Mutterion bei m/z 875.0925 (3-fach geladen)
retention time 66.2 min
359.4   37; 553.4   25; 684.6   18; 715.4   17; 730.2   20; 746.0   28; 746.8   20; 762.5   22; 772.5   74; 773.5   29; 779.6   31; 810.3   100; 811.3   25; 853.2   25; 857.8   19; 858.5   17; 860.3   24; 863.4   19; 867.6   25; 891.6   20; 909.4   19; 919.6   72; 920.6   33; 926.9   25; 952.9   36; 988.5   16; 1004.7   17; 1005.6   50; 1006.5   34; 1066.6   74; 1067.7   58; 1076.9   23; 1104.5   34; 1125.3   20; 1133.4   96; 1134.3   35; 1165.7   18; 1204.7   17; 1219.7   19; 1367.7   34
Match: C[Carbamidomethyl]EQC[Propionamide]QSVVKPDIVFFGENLPSR - 65%; alternatively something else - 35%
Ions assigned: [(359.4, "y3"), (715.4, "y6"), (730.2, "b12(2+)"), (746.0, "y13(2+)"), (772.5, "y7"), (773.5, "y7 M+1"), (779.6, "b13(2+)"), (810.3, "y14(2+)"), (853.2, "b14(2+)"), (909.4, "y16(2+)"), (919.6, "y8"), (920.6, "y8 M+1"), (926.9, "b15(2+)"), (952.9, "y17(2+)"), (988.5, "b8-NH3"), (1005.6, "b8"), (1006.5, "b8 M+1"), (1066.6, "y9"), (1067.7, "y9 M+1"), (1076.9, "b18(2+)"), (1133.4, "b19(2+)"), (1165.7, "y10")]

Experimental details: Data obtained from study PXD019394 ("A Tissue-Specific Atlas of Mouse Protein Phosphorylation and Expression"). Sample species: Mus musculus. The sample: run type: fraction series; material: brain; extract: whole proteome, in-gel tryptic digest; fraction: 9. The proteins underwent trypsin digestion. The measurements used LTQ Orbitrap as the mass spectrometer and CID for fragmentation. Fragment masses are of low resolution, good to about 0.5 m/z.